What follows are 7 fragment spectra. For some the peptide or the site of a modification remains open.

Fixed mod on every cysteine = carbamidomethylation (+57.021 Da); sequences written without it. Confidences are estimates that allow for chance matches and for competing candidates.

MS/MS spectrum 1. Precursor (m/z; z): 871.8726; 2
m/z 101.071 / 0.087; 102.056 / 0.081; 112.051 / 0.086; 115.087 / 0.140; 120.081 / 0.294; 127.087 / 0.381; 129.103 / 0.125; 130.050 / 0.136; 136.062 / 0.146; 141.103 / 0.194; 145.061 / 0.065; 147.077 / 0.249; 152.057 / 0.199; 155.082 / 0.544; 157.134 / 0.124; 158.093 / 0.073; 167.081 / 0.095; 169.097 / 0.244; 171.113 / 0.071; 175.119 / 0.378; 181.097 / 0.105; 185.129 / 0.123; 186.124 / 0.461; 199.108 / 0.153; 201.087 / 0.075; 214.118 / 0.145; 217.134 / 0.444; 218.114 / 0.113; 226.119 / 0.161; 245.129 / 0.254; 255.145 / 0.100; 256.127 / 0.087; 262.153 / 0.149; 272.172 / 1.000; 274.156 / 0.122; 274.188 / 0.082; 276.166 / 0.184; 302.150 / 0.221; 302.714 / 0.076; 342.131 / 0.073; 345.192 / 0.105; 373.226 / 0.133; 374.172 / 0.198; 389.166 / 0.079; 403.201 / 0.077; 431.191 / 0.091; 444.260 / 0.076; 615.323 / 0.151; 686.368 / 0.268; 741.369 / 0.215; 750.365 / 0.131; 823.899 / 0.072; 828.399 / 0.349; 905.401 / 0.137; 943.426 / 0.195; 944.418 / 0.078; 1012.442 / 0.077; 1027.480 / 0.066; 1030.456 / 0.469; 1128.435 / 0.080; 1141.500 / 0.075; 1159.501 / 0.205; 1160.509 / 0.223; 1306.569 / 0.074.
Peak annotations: 175.119 y1; 272.172 y2; 373.226 y3; 444.260 y4; 185.129 b2; 615.323 b6; 1128.435 b11; 158.093 y1-NH3; 255.145 y2-NH3; 741.369 y8-H3PO4; 828.399 y9-H3PO4; 1159.501 y12-H3PO4; 1306.569 y13-H3PO4; 943.426 b10-H2O; 1030.456 b11-H3PO4; 157.134 a2; 226.119 int AGP; 302.150 int GPF; 374.172 int PFE; 102.056 immonium E; 120.081 immonium F; 1160.509 y12-H3PO4 M+1
Proposed peptide: LAGPFESDSGS(ph)GNATPR, 80% or LAGPFESDS(ph)GSGNATPR, 15%
The doubt is over which residue is modified.
Protein's organism: Neurospora crassa
Precursor neutral mass: 1741.731 Da

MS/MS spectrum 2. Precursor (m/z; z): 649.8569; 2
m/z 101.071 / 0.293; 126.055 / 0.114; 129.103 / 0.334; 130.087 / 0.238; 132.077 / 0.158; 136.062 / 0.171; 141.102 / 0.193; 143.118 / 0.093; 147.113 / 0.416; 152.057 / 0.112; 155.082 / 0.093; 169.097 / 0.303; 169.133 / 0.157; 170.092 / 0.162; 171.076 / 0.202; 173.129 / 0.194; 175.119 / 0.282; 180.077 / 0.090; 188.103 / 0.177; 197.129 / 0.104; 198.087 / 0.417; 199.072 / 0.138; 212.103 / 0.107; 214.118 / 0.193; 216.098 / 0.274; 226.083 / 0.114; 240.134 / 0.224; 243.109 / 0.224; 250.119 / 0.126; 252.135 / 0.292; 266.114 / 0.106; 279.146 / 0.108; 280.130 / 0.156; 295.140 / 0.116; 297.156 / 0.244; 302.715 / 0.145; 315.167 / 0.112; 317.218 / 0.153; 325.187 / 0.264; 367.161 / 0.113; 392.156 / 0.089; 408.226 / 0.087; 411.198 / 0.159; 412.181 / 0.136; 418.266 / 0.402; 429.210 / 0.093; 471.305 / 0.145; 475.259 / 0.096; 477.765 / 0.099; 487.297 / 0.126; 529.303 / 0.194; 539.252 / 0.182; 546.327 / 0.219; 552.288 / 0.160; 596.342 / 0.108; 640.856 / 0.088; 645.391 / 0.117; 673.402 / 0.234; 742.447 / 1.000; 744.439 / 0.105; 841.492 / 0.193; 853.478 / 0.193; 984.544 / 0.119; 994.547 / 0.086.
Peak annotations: 147.113 y1; 317.218 y3; 418.266 y4; 546.327 y5; 645.391 y6; 742.447 y7; 984.544 y9; 216.098 b2; 315.167 b3; 429.210 b4; 129.103 y1-H2O; 130.087 y1-NH3; 529.303 y5-NH3; 853.478 y8-NH3; 198.087 b2-H2O; 199.072 b2-NH3; 297.156 b3-H2O; 411.198 b4-H2O; 412.181 b4-NH3; 539.252 b5-H2O; 101.071 a1; 188.103 a2; 640.856 p-H2O++; 169.133 int PV-CO; 197.129 int PV; 214.118 int VN; 243.109 int NQ; 325.187 int QPV; 596.342 int PVQTGL
Proposed peptide: QSVNQPVQTGLK, 99%
Modifications: none
Chemical formula: C55H95N17O19
Monoisotopic mass: 1297.6990 Da
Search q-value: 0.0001
Protein's organism: Neurospora crassa
Precursor neutral mass: 1297.699 Da
Order not shown by the fragments: Q1-S2, G10-L11

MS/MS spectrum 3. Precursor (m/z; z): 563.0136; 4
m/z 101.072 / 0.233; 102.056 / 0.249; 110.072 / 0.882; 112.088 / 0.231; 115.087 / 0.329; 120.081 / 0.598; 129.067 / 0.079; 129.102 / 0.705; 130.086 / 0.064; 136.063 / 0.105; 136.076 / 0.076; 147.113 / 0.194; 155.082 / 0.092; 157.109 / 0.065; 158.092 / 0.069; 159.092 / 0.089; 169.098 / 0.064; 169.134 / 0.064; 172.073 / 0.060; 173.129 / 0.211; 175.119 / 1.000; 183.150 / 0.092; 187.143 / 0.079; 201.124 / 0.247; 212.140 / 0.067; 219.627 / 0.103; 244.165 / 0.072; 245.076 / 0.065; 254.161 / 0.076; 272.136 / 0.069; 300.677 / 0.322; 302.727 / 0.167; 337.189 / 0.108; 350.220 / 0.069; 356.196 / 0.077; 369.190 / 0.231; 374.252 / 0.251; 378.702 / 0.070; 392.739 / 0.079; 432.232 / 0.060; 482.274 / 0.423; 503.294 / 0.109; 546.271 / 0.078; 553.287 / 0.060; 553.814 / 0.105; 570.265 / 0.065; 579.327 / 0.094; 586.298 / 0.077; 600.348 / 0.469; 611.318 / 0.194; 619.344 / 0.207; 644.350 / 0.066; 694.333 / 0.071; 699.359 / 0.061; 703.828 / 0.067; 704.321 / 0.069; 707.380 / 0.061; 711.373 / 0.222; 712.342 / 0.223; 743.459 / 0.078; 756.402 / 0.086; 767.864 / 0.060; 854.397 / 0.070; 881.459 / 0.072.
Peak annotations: 175.119 y1; 374.252 y3; 503.294 y4; 600.348 y5; 300.677 y5++; 254.161 b2; 482.274 b4; 611.318 b5; 157.109 y1-H2O; 158.092 y1-NH3; 711.373 y6-NH3; 356.196 y6-NH3++; 350.220 b3-NH3; 854.397 b8-H3PO4; 570.265 int PSRND; 101.072 immonium Q; 102.056 immonium E; 112.088 immonium R-NH3
Proposed peptide: RPLDESSS(ph)PSRNDQPEAKR, 50% or RPLDES(ph)SSPSRNDQPEAKR, 20% or RPLDESS(ph)SPSRNDQPEAKR, 20% or RPLDESSSPS(ph)RNDQPEAKR, 5%
The doubt is over which residue is modified.
Protein's organism: Neurospora crassa
Precursor neutral mass: 2248.025 Da

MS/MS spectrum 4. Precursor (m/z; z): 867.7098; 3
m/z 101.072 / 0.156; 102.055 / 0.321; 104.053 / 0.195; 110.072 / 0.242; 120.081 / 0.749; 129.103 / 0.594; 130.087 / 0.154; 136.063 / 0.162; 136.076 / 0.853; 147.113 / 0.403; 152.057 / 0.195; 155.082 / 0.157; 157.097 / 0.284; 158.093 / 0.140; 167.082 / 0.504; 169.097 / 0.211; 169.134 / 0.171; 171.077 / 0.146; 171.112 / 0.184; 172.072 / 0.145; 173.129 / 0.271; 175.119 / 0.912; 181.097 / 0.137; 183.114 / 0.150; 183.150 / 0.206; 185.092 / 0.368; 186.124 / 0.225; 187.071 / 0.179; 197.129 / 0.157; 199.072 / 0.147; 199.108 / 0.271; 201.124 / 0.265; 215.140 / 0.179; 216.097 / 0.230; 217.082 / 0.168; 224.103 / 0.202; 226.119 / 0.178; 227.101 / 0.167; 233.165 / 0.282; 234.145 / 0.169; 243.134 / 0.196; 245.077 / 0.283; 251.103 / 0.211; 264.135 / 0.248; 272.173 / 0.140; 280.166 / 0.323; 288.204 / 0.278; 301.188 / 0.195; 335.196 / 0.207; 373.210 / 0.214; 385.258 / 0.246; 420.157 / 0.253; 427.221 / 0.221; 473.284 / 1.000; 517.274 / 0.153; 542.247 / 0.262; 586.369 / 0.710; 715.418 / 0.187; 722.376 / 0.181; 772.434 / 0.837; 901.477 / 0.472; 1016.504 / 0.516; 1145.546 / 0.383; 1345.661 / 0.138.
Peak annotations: 175.119 y1; 288.204 y2; 473.284 y4; 586.369 y5; 715.418 y6; 772.434 y7; 901.477 y8; 1016.504 y9; 1145.546 y10; 1345.661 y12; 216.097 b2; 158.093 y1-NH3; 199.072 b2-NH3; 427.221 int PSLE; 542.247 int PSLED; 101.072 immonium Q; 102.055 immonium E
Proposed peptide: TNGDSTESSS(ph)LPSLEDEGEIGQLR, 30% or TNGDS(ph)TESSSLPSLEDEGEIGQLR, 20% or TNGDSTES(ph)SSLPSLEDEGEIGQLR, 15% or TNGDST(ph)ESSSLPSLEDEGEIGQLR, 10%
The doubt is over which residue is modified.
Precursor neutral mass: 2600.108 Da

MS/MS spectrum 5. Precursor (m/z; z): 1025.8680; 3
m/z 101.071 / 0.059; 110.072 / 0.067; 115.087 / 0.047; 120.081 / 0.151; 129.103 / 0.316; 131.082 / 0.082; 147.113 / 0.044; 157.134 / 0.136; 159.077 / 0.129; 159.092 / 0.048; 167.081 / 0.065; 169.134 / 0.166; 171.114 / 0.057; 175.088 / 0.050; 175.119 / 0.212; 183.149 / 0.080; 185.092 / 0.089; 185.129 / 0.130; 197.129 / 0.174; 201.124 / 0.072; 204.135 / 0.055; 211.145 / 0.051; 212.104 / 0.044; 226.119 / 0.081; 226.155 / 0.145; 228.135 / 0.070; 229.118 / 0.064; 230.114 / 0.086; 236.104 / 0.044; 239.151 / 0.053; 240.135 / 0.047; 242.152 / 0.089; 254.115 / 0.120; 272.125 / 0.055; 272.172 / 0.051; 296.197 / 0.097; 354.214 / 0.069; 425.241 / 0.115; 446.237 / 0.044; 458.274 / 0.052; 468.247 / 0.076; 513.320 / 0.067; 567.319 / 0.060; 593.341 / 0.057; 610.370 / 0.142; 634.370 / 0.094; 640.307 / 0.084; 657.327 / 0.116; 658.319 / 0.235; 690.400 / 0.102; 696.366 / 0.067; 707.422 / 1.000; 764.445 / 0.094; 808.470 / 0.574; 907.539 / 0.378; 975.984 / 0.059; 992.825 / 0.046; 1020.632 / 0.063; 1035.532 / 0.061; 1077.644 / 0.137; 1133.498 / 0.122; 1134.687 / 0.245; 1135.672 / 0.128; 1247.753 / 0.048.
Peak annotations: 175.119 y1; 513.320 y4; 610.370 y5; 707.422 y6; 354.214 y6++; 808.470 y7; 907.539 y8; 1020.632 y9; 1077.644 y10; 1247.753 y12; 1133.498 b11; 593.341 y5-NH3; 690.400 y6-NH3; 1035.532 b11-H3PO4; 228.135 int LGG; 254.115 int PSS-H2O; 272.125 int PSS; 296.197 int PVV; 425.241 int PVVE; 468.247 int PVPSS; 567.319 int PSSPVV; 634.370 int PRPSPV; 101.071 immonium Q
Proposed peptide: GSTSS(ph)PRPSPVPSSPVVELGGLVTPPPQIR, 40% or GSTSSPRPS(ph)PVPSSPVVELGGLVTPPPQIR, 25% or GSTS(ph)SPRPSPVPSSPVVELGGLVTPPPQIR, 10% or GS(ph)TSSPRPSPVPSSPVVELGGLVTPPPQIR, 10%
The doubt is over which residue is modified.
Precursor neutral mass: 3074.582 Da

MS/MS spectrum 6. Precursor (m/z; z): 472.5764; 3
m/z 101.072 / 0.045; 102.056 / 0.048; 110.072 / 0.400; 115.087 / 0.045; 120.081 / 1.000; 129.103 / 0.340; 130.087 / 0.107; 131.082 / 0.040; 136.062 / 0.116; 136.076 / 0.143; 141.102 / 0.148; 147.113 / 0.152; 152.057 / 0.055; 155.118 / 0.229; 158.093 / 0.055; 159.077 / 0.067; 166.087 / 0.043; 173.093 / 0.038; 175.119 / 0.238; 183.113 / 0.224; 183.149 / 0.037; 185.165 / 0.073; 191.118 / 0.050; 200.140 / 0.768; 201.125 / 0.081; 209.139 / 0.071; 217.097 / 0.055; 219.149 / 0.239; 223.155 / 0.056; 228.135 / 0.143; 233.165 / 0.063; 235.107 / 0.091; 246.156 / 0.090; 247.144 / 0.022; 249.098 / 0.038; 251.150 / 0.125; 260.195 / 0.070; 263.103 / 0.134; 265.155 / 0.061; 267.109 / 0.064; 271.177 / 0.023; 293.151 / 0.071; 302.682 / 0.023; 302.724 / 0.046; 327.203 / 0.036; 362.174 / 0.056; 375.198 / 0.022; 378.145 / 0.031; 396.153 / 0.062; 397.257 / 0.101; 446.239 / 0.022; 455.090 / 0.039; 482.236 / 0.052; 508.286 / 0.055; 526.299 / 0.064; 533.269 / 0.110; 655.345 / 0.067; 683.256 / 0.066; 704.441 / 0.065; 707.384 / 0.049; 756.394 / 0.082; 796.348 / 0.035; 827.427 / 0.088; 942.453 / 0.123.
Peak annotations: 147.113 y1; 260.195 y2; 397.257 y3; 526.299 y4; 655.345 y5; 756.394 y6; 827.427 y7; 942.453 y8; 228.135 b2; 327.203 b3; 129.103 y1-H2O; 130.087 y1-NH3; 508.286 y4-H2O; 200.140 a2; 173.093 int AT; 219.149 int VF-CO; 223.155 int HL-CO; 235.107 int FD-CO; 247.144 int VF; 249.098 int EH-H2O; 251.150 int HL; 263.103 int FD; 267.109 int EH; 362.174 int VFD; 396.153 int EEH; 102.056 immonium E; 110.072 immonium H; 120.081 immonium F
Proposed peptide: NIVFDATEEHLK, 99%
Modifications: none
Chemical formula: C63H98N16O21
Monoisotopic mass: 1414.7092 Da
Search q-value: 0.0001
Protein's organism: Neurospora crassa
Precursor neutral mass: 1414.707 Da
Order not shown by the fragments: N1-I2

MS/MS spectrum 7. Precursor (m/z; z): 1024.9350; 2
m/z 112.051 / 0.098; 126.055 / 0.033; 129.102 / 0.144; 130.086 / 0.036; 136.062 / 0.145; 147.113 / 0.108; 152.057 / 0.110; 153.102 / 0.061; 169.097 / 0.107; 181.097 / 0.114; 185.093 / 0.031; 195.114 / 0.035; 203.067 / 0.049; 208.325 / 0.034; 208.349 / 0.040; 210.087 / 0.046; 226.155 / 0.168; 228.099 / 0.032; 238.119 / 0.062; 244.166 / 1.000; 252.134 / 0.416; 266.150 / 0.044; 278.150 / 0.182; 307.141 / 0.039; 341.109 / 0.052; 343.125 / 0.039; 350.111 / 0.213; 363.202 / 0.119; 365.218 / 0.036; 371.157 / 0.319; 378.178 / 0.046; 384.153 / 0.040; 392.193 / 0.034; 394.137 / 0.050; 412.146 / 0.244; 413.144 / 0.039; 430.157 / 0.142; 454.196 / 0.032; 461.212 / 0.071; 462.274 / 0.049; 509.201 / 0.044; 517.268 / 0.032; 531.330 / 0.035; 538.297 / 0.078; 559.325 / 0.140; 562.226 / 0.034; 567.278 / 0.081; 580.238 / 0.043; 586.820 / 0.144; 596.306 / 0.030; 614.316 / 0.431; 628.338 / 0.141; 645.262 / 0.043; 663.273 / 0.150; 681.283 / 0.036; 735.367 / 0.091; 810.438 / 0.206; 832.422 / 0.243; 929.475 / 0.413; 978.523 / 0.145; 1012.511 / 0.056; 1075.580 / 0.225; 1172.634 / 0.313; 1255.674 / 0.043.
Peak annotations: 147.113 y1; 244.166 y2; 517.268 y5; 614.316 y6; 810.438 y8; 978.523 y10; 1075.580 y11; 538.297 y11++; 1172.634 y12; 586.820 y12++; 203.067 b2; 129.102 y1-H2O; 130.086 y1-NH3; 226.155 y2-H2O; 596.306 y6-H2O; 1255.674 y13-H3PO4; 628.338 y13-H3PO4++; 430.157 b5-H3PO4; 266.150 int PPA; 350.111 int PAT(ph); 363.202 int PPPA; 365.218 int PAPV; 371.157 int PSAD; 462.274 int PPAPV; 559.325 int PPPAPV; 567.278 int PVPSAD
Proposed peptide: SDSS(ph)APAT(ph)PPPAPVPSADPK, 80% or SDS(ph)SAPAT(ph)PPPAPVPSADPK, 10%
The doubt is over which residue is modified.
Protein's organism: Neurospora crassa
Precursor neutral mass: 2047.855 Da

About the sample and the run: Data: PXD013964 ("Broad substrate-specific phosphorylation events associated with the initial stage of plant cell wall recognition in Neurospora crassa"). Species: Neurospora crassa. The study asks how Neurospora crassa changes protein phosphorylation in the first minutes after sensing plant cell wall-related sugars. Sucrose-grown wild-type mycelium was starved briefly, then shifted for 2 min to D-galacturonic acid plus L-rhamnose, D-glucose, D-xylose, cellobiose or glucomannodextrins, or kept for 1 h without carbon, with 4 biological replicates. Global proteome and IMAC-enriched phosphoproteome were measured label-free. Peptides were produced with trypsin as the protease. These spectra were measured on Q Exactive.